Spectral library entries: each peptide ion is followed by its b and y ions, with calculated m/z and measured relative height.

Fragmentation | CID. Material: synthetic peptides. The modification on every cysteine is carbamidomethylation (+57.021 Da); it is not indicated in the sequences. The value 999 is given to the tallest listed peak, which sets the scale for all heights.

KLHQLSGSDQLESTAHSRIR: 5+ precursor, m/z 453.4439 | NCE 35
{148.773, 1} = y3 3+
{169.773, 1} = b4 3+
{175.119, 25} = y1
{190.126, 3} = b3 2+
{207.467, 2} = b5 3+
{223.470, 4} = y5 3+
{236.478, 3} = b6 3+
{242.186, 11} = b2
{247.149, 3} = y6 3+
{254.156, 7} = b4 2+
{255.485, 4} = b7 3+
{266.172, 7} = y4 2+
{284.496, 5} = b8 3+
{288.203, 13} = y2
{309.842, 48} = y8 3+
{310.698, 36} = b5 2+
{334.701, 23} = y5 2+
{352.856, 88} = y9 3+
{354.214, 35} = b6 2+
{365.524, 98} = b10 3+
{370.220, 66} = y6 2+
{379.245, 26} = b3
{382.724, 193} = b7 2+
{390.551, 127} = y10 3+
{403.219, 81} = b11 3+
{420.744, 74} = y7 2+
{426.240, 73} = b8 2+
{433.237, 77} = y11 3+
{444.304, 191} = y3
{446.233, 47} = b12 3+
{464.260, 999} = y8 2+
{471.580, 8} = y12 3+
{475.244, 47} = b13 3+
{483.754, 258} = b9 2+
{507.304, 26} = b4
{508.927, 19} = b14 3+
{528.781, 766} = y9 2+
{531.336, 24} = y4
{532.606, 15} = b15 3+
{547.783, 853} = b10 2+
{548.608, 772} = y15 3+
{578.292, 17} = b16 3+
{585.323, 298} = y10 2+
{586.303, 92} = y16 3+
{604.325, 348} = b11 2+
{607.303, 11} = b17 3+
{620.388, 10} = b5
{649.352, 8} = y11 2+
{659.336, 45} = b18 3+
{668.846, 57} = b12 2+
{707.420, 14} = b6
{712.362, 2} = b13 2+
{712.370, 2} = y19 3+
{739.432, 2} = y6
{750.382, 3} = y13 2+
{764.441, 2} = b7
{798.405, 2} = b15 2+
{822.408, 1} = y15 2+
{840.480, 1} = y7
{851.473, 1} = b8
{966.500, 5} = b9
{1094.559, 1} = b10

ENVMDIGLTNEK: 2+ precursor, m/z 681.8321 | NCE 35
{244.093, 47} = b2
{276.155, 13} = y2
{331.179, 4} = y6 2+
{343.161, 69} = b3
{390.198, 106} = y3
{445.235, 30} = y8 2+
{474.202, 47} = b4
{491.246, 291} = y4
{510.755, 21} = y9 2+
{560.289, 43} = y10 2+
{589.229, 74} = b5
{604.330, 128} = y5
{617.311, 17} = y11 2+
{661.352, 999} = y6
{702.313, 98} = b6
{759.334, 41} = b7
{774.436, 260} = y7
{872.418, 87} = b8
{889.463, 385} = y8
{973.466, 46} = b9
{1020.503, 334} = y9
{1087.509, 11} = b10
{1119.571, 87} = y10
{1216.551, 29} = b11
{1233.614, 2} = y11

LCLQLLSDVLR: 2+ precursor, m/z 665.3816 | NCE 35
{274.122, 325} = b2
{288.203, 93} = y2
{295.169, 2} = y5 2+
{351.711, 1} = y6 2+
{387.206, 281} = b3
{387.271, 281} = y3
{408.253, 6} = y7 2+
{472.282, 17} = y8 2+
{502.298, 325} = y4
{515.265, 213} = b4
{528.824, 93} = y9 2+
{589.330, 999} = y5
{608.840, 104} = y10 2+
{628.349, 473} = b5
{702.414, 841} = y6
{741.433, 502} = b6
{815.499, 583} = y7
{828.465, 114} = b7
{943.492, 621} = b8
{943.557, 621} = y8
{1042.560, 112} = b9
{1056.641, 815} = y9
{1155.644, 127} = b10
{1216.672, 10} = y10

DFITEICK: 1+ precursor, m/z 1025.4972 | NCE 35
{307.143, 201} = y2
{376.187, 117} = b3
{420.228, 393} = y3
{477.234, 84} = b4
{549.270, 179} = y4
{606.277, 385} = b5
{650.318, 562} = y5
{719.361, 330} = b6
{763.402, 222} = y6
{879.392, 196} = b7
{910.470, 999} = y7